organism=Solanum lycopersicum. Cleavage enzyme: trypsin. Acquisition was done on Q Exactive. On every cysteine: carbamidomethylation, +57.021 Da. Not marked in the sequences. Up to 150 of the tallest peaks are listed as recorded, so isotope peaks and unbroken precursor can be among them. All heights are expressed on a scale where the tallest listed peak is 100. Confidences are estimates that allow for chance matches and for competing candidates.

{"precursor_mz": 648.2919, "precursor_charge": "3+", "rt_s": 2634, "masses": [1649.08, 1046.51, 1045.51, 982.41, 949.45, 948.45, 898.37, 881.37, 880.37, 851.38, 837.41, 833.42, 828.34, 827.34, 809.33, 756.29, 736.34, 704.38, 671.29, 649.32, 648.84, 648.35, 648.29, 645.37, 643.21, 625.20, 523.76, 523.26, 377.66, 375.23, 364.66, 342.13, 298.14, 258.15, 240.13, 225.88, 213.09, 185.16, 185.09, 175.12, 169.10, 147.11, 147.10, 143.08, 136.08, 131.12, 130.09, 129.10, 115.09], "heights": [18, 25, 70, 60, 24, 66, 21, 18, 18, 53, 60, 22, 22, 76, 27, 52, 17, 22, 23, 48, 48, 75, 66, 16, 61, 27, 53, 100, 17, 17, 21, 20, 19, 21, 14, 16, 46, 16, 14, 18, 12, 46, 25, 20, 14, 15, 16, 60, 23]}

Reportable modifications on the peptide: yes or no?
No modifications to list.

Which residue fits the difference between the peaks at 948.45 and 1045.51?
Gap: 97.06 | Match: proline (P) | Residue mass: 97.05

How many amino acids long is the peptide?
17 amino acid residues.

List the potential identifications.
#1 ESCHEIAAPDETEVVEK	0.99

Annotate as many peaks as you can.
523.26	y9++
827.34	b7+
1045.51	y9+
948.45	y8+
643.21	b5+
129.10	y1-H2O+
523.76	y9++ isotope
756.29	b6+
147.11	y1+
213.09	internal PD
809.33	b7-H2O+
625.20	b5-H2O+
1046.51	y9+ isotope
949.45	y8+ isotope
671.29	internal PDETEV
115.09	internal AA-CO
704.38	y6+
828.34	b7+ isotope
898.37	b8+
258.15	y2-H2O+
143.08	internal AA
342.13	internal PDE
881.37	b8-H2O+ isotope
880.37	b8-H2O+
375.23	y3+
130.09	y1-NH3+
240.13	internal AAP
185.09	internal PD-CO
169.10	internal AP

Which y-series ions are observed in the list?
y1, y3, y6, y8 and y9.

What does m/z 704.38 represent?
The annotation at m/z 704.38 is y6+, which stands for the last 6 residues (TEVVEK), charge 1+.

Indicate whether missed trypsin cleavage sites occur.
Missed cleavages: none.

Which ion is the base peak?
The peak at m/z 523.26 is the ion y9++, which here means the last 9 residues (PDETEVVEK), charge 2+.